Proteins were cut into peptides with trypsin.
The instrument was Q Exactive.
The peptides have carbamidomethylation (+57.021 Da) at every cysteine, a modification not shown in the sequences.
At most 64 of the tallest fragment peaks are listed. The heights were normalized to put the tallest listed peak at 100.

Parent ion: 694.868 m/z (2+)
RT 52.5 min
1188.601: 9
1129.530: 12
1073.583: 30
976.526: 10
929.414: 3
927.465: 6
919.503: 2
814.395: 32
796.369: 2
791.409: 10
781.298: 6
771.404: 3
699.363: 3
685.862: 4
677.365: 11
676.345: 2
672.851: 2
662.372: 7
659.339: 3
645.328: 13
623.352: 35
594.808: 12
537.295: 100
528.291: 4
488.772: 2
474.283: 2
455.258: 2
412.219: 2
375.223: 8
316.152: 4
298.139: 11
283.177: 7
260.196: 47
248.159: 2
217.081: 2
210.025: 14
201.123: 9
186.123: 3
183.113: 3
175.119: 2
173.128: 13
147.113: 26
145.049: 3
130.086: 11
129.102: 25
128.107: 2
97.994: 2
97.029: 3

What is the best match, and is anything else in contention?
- VTDPGKETSVDLK | secure

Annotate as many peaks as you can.
129.102 (y1-18), 130.086 (y1-17), 147.113 (y1), 173.128 (a2), 183.113 (b2-18), 186.123 (int(GK)), 201.123 (b2), 217.081 (int(TD)), 260.196 (y2), 283.177 (int(PGK)), 298.139 (b3-18), 316.152 (b3), 375.223 (y3), 412.219 (int(PGKE)), 474.283 (y4), 488.772 (y9^2), 528.291 (y10-18^2), 537.295 (y10^2), 594.808 (y11^2), 645.328 (y12^2), 662.372 (y6), 685.862 (precursor-18^2), 791.409 (y7), 919.503 (y8), 976.526 (y9), 1073.583 (y10), 1129.530 (b11), 1188.601 (y11)

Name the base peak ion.
Identity of m/z 537.295: y10^2 - the last 10 residues (PGKETSVDLK), charge 2+.

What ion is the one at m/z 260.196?
The annotation at m/z 260.196 is y2, which stands for the last 2 residues (LK), charge 1+.

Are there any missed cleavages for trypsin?
1 left uncut: after K6.

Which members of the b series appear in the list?
b2, b3 and b11.